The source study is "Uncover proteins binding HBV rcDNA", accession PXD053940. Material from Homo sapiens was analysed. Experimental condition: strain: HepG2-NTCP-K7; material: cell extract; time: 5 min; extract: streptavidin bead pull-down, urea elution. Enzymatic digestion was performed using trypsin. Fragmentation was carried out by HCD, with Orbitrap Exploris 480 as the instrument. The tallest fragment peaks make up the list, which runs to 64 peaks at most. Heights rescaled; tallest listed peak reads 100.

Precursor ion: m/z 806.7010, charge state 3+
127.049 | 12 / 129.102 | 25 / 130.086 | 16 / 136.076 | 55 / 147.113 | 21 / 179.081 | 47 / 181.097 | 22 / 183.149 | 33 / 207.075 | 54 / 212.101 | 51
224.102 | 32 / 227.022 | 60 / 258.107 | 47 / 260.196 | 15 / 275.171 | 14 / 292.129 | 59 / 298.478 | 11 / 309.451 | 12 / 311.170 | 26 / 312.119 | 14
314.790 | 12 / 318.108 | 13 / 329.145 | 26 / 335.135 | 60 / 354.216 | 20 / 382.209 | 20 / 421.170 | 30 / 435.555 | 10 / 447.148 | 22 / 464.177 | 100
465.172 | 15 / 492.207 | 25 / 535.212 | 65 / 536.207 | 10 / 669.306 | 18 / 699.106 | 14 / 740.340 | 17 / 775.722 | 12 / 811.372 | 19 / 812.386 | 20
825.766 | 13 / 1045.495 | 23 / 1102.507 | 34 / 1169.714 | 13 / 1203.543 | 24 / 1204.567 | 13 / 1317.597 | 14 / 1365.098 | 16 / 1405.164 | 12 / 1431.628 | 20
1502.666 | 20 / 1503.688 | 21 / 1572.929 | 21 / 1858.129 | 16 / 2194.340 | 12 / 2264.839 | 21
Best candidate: (carb)-YQEAAPNVANNTGPHAASC(cam)FGAK
Estimated confidence: very likely, 90%
Close rivals: n/a
Elemental formula: C102H152N32O35S | Mass error: -0.3 ppm | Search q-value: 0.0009 | Taxon: Homo sapiens | Measured neutral mass: 2417.081 Da | Residues the ladder does not order: A5-V8, P14-H15, S18-F20, G21-A22
Ions assigned:
y1-H2O 129.102
y1-NH3 130.086
imm. Y 136.076
y1 147.113
a1 179.081
b1 207.075
internal-PN 212.101
internal-QE 258.107
y3 275.171
internal-PNV 311.170
b2-NH3 318.108
internal-QEA 329.145
b2 335.135
internal-APNV 382.209
b3-NH3 447.148
b3 464.177
b4 535.212
y6 669.306
y7 740.340
y8 811.372
y10 1045.495
y11 1102.507
y12 1203.543
y13 1317.597
y14 1431.628
y15 1502.666